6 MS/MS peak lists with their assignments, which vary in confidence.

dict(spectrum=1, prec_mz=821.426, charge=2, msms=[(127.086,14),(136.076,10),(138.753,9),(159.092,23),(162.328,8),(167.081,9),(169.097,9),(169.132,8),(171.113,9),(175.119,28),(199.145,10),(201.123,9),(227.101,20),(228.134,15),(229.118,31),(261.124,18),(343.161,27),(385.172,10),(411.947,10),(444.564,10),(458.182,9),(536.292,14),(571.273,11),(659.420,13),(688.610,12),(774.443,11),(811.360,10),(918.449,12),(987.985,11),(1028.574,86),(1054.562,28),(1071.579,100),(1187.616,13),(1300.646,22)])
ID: LDLNDPEADSILK(+43.01)R, probability 35%; none of these, probability 65%
Annotated peaks: y(1) (175.119); a(2) (201.123); internal PE (227.101); internal LN (228.134); b(2) (229.118); internal DLN (343.161); y(9)++ (536.292); b(5) (571.273); y(5) (659.420); y(6) (774.443); y(9)-NH3 (1054.562); y(9) (1071.579); y(11) (1300.646)

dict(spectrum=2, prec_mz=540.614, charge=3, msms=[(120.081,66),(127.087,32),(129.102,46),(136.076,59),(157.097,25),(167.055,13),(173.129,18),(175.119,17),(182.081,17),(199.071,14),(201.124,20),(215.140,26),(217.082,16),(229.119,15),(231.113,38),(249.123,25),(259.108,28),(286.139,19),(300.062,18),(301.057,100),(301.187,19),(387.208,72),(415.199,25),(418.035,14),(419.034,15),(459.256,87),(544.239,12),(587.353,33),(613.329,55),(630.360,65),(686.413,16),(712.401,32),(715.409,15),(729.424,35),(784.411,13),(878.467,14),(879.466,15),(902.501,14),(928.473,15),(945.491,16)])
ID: EFGVELSEVK(+43.01)ASGPK, probability 40%; none of these, probability 60%
Annotated peaks: immonium F (120.081); y(1)-H2O (129.102); internal GV (157.097); internal LS-CO (173.129); internal SE-H2O (199.071); internal LS (201.124); internal SE (217.082); internal VE (229.119); a(2) (249.123); b(2)-H2O (259.108); internal GVE (286.139); y(3) (301.187); b(4)-H2O (415.199); y(5) (459.256); b(5)-H2O (544.239); y(6)-NH3 (613.329); y(6) (630.360); y(7)-NH3 (712.401); y(7) (729.424); y(9)-NH3 (928.473); y(9) (945.491)

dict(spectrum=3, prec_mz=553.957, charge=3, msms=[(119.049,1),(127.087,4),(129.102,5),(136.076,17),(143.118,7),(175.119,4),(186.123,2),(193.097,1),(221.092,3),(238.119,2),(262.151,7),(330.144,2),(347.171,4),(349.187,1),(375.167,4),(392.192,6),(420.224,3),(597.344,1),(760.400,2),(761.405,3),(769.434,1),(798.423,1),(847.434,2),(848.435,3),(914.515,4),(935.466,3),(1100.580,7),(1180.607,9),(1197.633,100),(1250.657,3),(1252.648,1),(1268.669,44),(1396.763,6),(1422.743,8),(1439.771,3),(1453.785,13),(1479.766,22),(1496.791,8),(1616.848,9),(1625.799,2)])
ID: YGK(+43.01)APGEVNEQLRR, probability 90%
Annotated peaks: immonium Y (136.076); y(1) (175.119); a(2) (193.097); b(2) (221.092); b(3)-NH3 (375.167); b(3) (392.192); y(6)-NH3 (798.423); y(7) (914.515); y(9) (1100.580); y(10)-NH3 (1180.607); y(10) (1197.633); y(11)-H2O (1250.657); y(11) (1268.669); y(12)-NH3 (1422.743); y(12) (1439.771); y(13)-NH3 (1479.766); y(13) (1496.791)

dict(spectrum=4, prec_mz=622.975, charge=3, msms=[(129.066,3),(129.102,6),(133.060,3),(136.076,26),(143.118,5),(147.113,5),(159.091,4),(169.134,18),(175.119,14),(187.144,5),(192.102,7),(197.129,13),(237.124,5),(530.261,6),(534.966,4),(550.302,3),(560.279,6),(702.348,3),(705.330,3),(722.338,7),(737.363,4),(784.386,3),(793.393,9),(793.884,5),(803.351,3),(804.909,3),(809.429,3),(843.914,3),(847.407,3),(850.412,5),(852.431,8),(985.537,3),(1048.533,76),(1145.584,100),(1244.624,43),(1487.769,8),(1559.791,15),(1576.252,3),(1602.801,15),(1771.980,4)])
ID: YTDGRPVGK(+43.01)GAGDFIDR, probability 80%; none of these, probability 20%
Annotated peaks: internal GA (129.066); immonium Y (136.076); internal PV-CO (169.134); y(1) (175.119); internal PV (197.129); a(2) (237.124); y(4) (550.302); y(6)-NH3 (705.330); y(6) (722.338); y(7) (793.393); y(16)-NH3++ (843.914); y(8) (850.412); y(16)++ (852.431); b(11) (1145.584); y(14) (1487.769); b(15)-H2O (1559.791); y(15) (1602.801)

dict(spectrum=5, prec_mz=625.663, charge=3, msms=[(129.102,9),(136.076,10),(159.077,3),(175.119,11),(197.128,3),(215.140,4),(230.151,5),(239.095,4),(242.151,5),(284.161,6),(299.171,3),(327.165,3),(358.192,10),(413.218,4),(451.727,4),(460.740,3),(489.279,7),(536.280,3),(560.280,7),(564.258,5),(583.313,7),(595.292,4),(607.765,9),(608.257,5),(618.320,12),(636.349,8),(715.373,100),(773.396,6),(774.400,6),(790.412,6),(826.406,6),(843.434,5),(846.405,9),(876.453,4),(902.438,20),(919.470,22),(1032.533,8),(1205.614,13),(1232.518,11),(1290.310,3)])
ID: LRADYK(+43.01)ELQPEVQSR, probability 85%; none of these, probability 15%
Annotated peaks: immonium Y (136.076); y(1) (175.119); internal LQ (242.151); y(6)++ (358.192); y(7)-H2O++ (413.218); b(7)-NH3++ (451.727); y(4) (489.279); y(5) (618.320); y(6) (715.373); b(6)-NH3 (773.396); b(6) (790.412); y(7)-NH3 (826.406); y(7) (843.434); b(7)-NH3 (902.438); b(7) (919.470); b(8) (1032.533)

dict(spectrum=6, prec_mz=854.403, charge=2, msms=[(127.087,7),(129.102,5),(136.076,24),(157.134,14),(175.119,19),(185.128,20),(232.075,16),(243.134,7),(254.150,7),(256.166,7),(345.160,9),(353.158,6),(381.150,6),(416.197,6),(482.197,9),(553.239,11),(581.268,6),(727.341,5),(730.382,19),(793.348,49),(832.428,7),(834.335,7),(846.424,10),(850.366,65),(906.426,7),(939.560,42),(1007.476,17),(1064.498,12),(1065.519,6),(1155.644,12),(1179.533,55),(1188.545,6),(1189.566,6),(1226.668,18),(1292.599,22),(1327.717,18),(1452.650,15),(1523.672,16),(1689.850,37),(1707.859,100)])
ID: AIAC(+57.02)LD(+57.02)TLPDNEYR, probability 70%; AIAC(+57.02)LDTLPD(+57.02)NEYR, probability 5%; none of these, probability 25%
The doubt is over which residue is modified.
Annotated peaks (top candidate): immonium Y (136.076); a(2) (157.134); y(1) (175.119); b(2) (185.128); b(3) (256.166); internal IAC(+57.02) (345.160); b(4) (416.197); y(4) (581.268); y(6) (793.348); y(7) (906.426); y(8) (1007.476); y(9) (1179.533); y(10) (1292.599); y(11) (1452.650); y(12) (1523.672)

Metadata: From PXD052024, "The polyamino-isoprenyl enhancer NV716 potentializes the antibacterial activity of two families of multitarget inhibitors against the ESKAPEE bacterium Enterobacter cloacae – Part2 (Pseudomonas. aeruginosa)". The biological source of the sample is Pseudomonas aeruginosa BWHPSA046. Target proteins of the cyclophostin/cyclipostin analog inhibitor probe CyC32yne were captured from a total lysate of Pseudomonas aeruginosa PAO1 by click-chemistry activity-based protein profiling. Probe-treated lysate was compared with a DMSO control lysate by label-free proteomics. Proteolysis was carried out with trypsin. Note that the instrument was Q Exactive Plus. The peak lists were processed by MaxQuant, which moves fragments of known charge to their 1+ m/z.